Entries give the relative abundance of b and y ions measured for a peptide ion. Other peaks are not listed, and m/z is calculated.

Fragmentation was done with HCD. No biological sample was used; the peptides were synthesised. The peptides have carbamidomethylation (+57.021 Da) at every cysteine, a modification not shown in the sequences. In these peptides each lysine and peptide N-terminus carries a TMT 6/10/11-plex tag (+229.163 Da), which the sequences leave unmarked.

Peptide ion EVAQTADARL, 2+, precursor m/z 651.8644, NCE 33
<pre>
1) (288.203, 2) (y2)
2) (359.240, 100) (y3)
3) (458.281, 8) (b2)
4) (474.267, 1) (y4)
5) (529.318, 6) (b3)
6) (545.304, 1) (y5)
7) (586.317, 12) (b9++)
8) (646.352, 2) (y6)
9) (657.377, 8) (b4)
10) (758.425, 4) (b5)
11) (774.410, 2) (y7)
12) (829.462, 3) (b6)
13) (845.448, 4) (y8)
14) (944.489, 46) (b7)
15) (1015.526, 1) (b8)
</pre>

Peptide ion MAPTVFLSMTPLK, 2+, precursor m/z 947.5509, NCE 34
<pre>
1) (361.211, 64) (b1)
2) (376.276, 42) (y1)
3) (432.248, 99) (b2)
4) (489.360, 2) (y2)
5) (529.301, 4) (b3)
6) (586.413, 100) (y3)
7) (630.348, 17) (b4)
8) (687.460, 28) (y4)
9) (729.417, 31) (b5)
10) (818.501, 13) (y5)
11) (876.485, 22) (b6)
12) (905.533, 31) (y6)
13) (989.569, 18) (b7)
14) (1018.617, 15) (y7)
15) (1076.601, 12) (b8)
16) (1165.685, 20) (y8)
17) (1207.642, 7) (b9)
18) (1308.689, 17) (b10)
19) (1365.801, 2) (y10)
20) (1462.854, 25) (y11)
21) (1518.826, 3) (b12)
22) (1533.891, 7) (y12)
</pre>

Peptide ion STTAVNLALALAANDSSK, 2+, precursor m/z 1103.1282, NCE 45
<pre>
1) (317.202, 33) (b1)
2) (376.276, 30) (y1)
3) (418.250, 38) (b2)
4) (463.308, 12) (y2)
5) (519.298, 85) (b3)
6) (550.340, 38) (y3)
7) (590.335, 100) (b4)
8) (665.367, 8) (y4)
9) (689.403, 51) (b5)
10) (779.410, 9) (y5)
11) (803.446, 93) (b6)
12) (850.447, 8) (y6)
13) (916.530, 32) (b7)
14) (921.484, 10) (y7)
15) (987.567, 27) (b8)
16) (1100.651, 8) (b9)
17) (1105.605, 3) (y9)
18) (1171.688, 3) (b10)
</pre>

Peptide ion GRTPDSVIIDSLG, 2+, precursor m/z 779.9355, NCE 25
<pre>
1) (189.123, 3) (y2)
2) (276.155, 1) (y3)
3) (391.182, 1) (y4)
4) (443.293, 1) (b2)
5) (471.764, 3) (b7++)
6) (504.266, 3) (y5)
7) (528.306, 14) (b8++)
8) (544.340, 1) (b3)
9) (584.848, 24) (b9++)
10) (617.350, 1) (y6)
11) (642.361, 100) (b10++)
12) (685.878, 54) (b11++)
13) (742.420, 58) (b12++)
14) (756.420, 13) (b5)
15) (803.451, 2) (y8)
16) (942.521, 1) (b7)
17) (1055.605, 5) (b8)
18) (1168.689, 4) (b9)
19) (1283.716, 2) (b10)
20) (1370.748, 2) (b11)
</pre>

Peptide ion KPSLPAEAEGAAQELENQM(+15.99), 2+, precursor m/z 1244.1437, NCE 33
<pre>
1) (166.053, 7) (y1)
2) (294.112, 14) (y2)
3) (408.155, 21) (y3)
4) (537.197, 5) (y4)
5) (587.428, 100) (b1)
6) (650.281, 7) (y5)
7) (684.481, 2) (b2)
8) (691.408, 17) (b9++)
9) (719.919, 21) (b10++)
10) (755.438, 38) (b11++)
11) (771.513, 11) (b3)
12) (779.324, 3) (y6)
13) (790.956, 31) (b12++)
14) (854.985, 30) (b13++)
15) (884.597, 48) (b4)
16) (907.383, 3) (y7)
17) (919.507, 48) (b14++)
18) (976.049, 12) (b15++)
19) (978.420, 1) (y8)
20) (981.650, 1) (b5)
21) (1040.570, 17) (b16++)
22) (1052.687, 8) (b6)
23) (1097.591, 12) (b17++)
24) (1161.621, 8) (b18++)
25) (1181.729, 15) (b7)
26) (1252.767, 9) (b8)
27) (1381.809, 13) (b9)
28) (1438.831, 5) (b10)
29) (1509.868, 9) (b11)
30) (1580.905, 7) (b12)
31) (1708.963, 3) (b13)
32) (1838.006, 3) (b14)
33) (1951.090, 1) (b15)
</pre>

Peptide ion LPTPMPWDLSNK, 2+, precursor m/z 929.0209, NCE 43
<pre>
1) (343.254, 100) (b1)
2) (376.276, 67) (y1)
3) (440.307, 12) (b2)
4) (490.319, 23) (y2)
5) (541.355, 23) (b3)
6) (544.801, 4) (y7++)
7) (577.351, 36) (y3)
8) (690.435, 47) (y4)
9) (769.448, 8) (b5)
10) (805.462, 21) (y5)
11) (991.541, 7) (y6)
12) (1088.594, 36) (y7)
13) (1167.607, 3) (b8)
14) (1316.687, 8) (y9)
15) (1514.787, 3) (y11)
</pre>

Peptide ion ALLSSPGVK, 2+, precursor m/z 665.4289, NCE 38
<pre>
1) (301.207, 76) (b1)
2) (315.213, 3) (y4++)
3) (376.276, 58) (y1)
4) (414.291, 79) (b2)
5) (475.344, 7) (y2)
6) (527.375, 48) (b3)
7) (532.366, 8) (y3)
8) (614.407, 40) (b4)
9) (629.418, 100) (y4)
10) (701.440, 35) (b5)
11) (716.450, 28) (y5)
12) (803.482, 33) (y6)
13) (855.514, 6) (b7)
14) (916.567, 18) (y7)
15) (954.582, 6) (b8)
16) (1029.651, 10) (y8)
</pre>

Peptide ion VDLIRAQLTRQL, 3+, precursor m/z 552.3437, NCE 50
<pre>
1) (132.102, 7) (y1)
2) (260.160, 2) (y2)
3) (329.239, 13) (b1)
4) (413.771, 10) (b5++)
5) (416.262, 3) (y3)
6) (444.266, 100) (b2)
7) (449.290, 2) (b6++)
8) (493.299, 1) (y8++)
9) (513.319, 14) (b7++)
10) (517.309, 10) (y4)
11) (549.841, 5) (y9++)
12) (557.350, 33) (b3)
13) (569.861, 2) (b8++)
14) (606.383, 5) (y10++)
15) (620.385, 3) (b9++)
16) (630.393, 6) (y5)
17) (670.434, 7) (b4)
18) (758.452, 3) (y6)
19) (829.489, 5) (y7)
20) (1025.630, 1) (b7)
</pre>

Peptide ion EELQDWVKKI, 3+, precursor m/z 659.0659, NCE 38
<pre>
1) (132.102, 4) (y1)
2) (359.213, 15) (b1)
3) (423.812, 11) (y3++)
4) (473.347, 8) (y4++)
5) (488.255, 19) (b2)
6) (489.360, 15) (y2)
7) (566.386, 100) (y5++)
8) (601.339, 12) (b3)
9) (623.900, 11) (y6++)
10) (687.929, 6) (y7++)
11) (729.398, 6) (b4)
12) (743.919, 11) (b8++)
13) (744.471, 12) (y8++)
14) (808.992, 8) (y9++)
15) (844.425, 58) (b5)
16) (846.618, 8) (y3)
17) (1030.504, 5) (b6)
18) (1129.573, 7) (b7)
</pre>

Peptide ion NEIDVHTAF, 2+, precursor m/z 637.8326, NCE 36
<pre>
1) (166.086, 3) (y1)
2) (344.213, 2) (b1)
3) (469.251, 9) (b6++)
4) (473.256, 10) (b2)
5) (475.230, 2) (y4)
6) (519.775, 6) (b7++)
7) (555.293, 2) (b8++)
8) (586.340, 5) (b3)
9) (701.367, 100) (b4)
10) (800.435, 53) (b5)
11) (937.494, 1) (b6)
</pre>

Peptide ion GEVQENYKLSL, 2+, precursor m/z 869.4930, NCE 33
<pre>
1) (219.134, 2) (y2)
2) (287.192, 14) (b1)
3) (416.234, 62) (b2)
4) (515.303, 32) (b3)
5) (643.361, 23) (b4)
6) (689.476, 18) (y4)
7) (703.888, 100) (b8++)
8) (760.430, 71) (b9++)
9) (772.404, 20) (b5)
10) (803.946, 41) (b10++)
11) (852.539, 10) (y5)
12) (886.447, 15) (b6)
13) (966.582, 12) (y6)
14) (1049.510, 8) (b7)
15) (1095.625, 7) (y7)
16) (1223.683, 9) (y8)
17) (1322.752, 6) (y9)
18) (1451.794, 2) (y10)
</pre>

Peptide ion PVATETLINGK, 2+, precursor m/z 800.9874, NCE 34
<pre>
1) (376.276, 18) (y1)
2) (426.291, 41) (b2)
3) (433.297, 100) (y2)
4) (497.328, 35) (b3)
5) (547.340, 24) (y3)
6) (598.376, 12) (b4)
7) (660.424, 12) (y4)
8) (727.419, 29) (b5)
9) (773.508, 6) (y5)
10) (828.466, 29) (b6)
11) (874.556, 12) (y6)
12) (941.551, 24) (b7)
13) (1003.599, 6) (y7)
14) (1054.635, 18) (b8)
15) (1104.646, 6) (y8)
16) (1175.683, 6) (y9)
</pre>

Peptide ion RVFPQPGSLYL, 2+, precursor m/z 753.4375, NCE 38
<pre>
1) (132.102, 2) (y1)
2) (295.165, 27) (y2)
3) (386.271, 12) (b1)
4) (429.263, 40) (b5++)
5) (477.790, 11) (b6++)
6) (485.340, 4) (b2)
7) (506.301, 46) (b7++)
8) (549.817, 100) (b8++)
9) (606.359, 27) (b9++)
10) (632.408, 11) (b3)
11) (649.356, 10) (y6)
12) (687.890, 7) (b10++)
13) (729.461, 4) (b4)
14) (857.519, 27) (b5)
15) (1011.594, 4) (b7)
16) (1098.626, 13) (b8)
17) (1211.710, 6) (b9)
</pre>